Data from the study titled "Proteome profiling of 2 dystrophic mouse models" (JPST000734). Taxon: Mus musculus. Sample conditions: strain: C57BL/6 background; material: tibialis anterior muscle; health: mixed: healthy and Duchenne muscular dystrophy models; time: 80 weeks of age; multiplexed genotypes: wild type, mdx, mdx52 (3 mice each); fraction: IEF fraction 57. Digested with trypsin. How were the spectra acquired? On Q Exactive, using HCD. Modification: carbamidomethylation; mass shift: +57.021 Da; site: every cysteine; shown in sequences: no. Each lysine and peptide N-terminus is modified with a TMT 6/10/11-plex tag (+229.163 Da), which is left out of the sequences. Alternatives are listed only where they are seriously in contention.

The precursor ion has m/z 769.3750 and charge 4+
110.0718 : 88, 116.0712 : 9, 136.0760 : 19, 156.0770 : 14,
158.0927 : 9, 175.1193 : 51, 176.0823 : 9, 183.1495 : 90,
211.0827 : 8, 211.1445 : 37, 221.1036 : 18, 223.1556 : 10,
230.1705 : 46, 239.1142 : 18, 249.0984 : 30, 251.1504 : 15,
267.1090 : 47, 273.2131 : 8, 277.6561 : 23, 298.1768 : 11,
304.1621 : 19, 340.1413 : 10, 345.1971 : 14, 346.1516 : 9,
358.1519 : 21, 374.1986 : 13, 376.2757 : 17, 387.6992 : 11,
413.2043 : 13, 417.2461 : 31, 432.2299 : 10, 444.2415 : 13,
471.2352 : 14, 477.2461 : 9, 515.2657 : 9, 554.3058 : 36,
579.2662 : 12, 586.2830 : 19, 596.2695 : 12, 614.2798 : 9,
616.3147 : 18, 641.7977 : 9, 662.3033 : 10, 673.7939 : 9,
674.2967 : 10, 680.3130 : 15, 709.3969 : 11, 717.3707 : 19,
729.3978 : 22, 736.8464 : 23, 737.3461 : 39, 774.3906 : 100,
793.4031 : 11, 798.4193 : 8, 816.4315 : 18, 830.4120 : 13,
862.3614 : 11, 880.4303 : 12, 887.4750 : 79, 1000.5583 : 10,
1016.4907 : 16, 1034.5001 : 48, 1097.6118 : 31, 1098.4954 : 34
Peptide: DSM(+15.99)TISW(+31.99)HEPLSDGGSPILGYHIER
ID confidence: 85%
Elemental formula: C131[13C]4H205N34[15N]O45S
Calculated monoisotopic mass: 3073.4654 Da
Share of listed intensity explained: 81%
Cleavages seen: 16 of 24
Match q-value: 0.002
From protein: Titin (Ttn, A2ASS6)
Location: 23062-23086
Neutral mass: 3073.471 Da
Residues the ladder does not order: H8-S16
Assigned peaks: y(1) at 175.12; y(2) at 304.16; y(3) at 417.25; y(4) at 554.31; y(4)^2+ at 277.66; y(5) at 717.37; y(6) at 774.39; y(6)^2+ at 387.70; y(7) at 887.48; y(7)^2+ at 444.24; y(8) at 1000.56; y(9) at 1097.61; b(1) at 345.20; b(2) at 432.23; b(3) at 579.27; b(4) at 680.31; b(5) at 793.40; b(6) at 880.43; b(7) at 1098.50; y(1)-NH3 at 158.09; y(15)-H2O^2+ at 798.42; b(3)-CH4SO at 515.27; b(4)-CH4SO at 616.31; b(4)-H2O at 662.30; b(5)-CH4SO at 729.40; b(6)-CH4SO at 816.43; b(7)-CH4SO at 1034.50; b(9)-H2O^2+ at 673.79; int. PL-CO at 183.15; int. PL at 211.14; int. HI-CO at 223.16; int. HE-CO at 239.11; int. HE-H2O at 249.10; int. HI at 251.15; int. HE at 267.11; int. PLS at 298.18; int. GYH at 358.15; int. PLSD at 413.20; int. LGYH at 471.24; int. HEPL at 477.25; immonium H at 110.07; immonium Y at 136.08; intact tag at 230.17; b(9)-H2O^2+ isotope at 674.30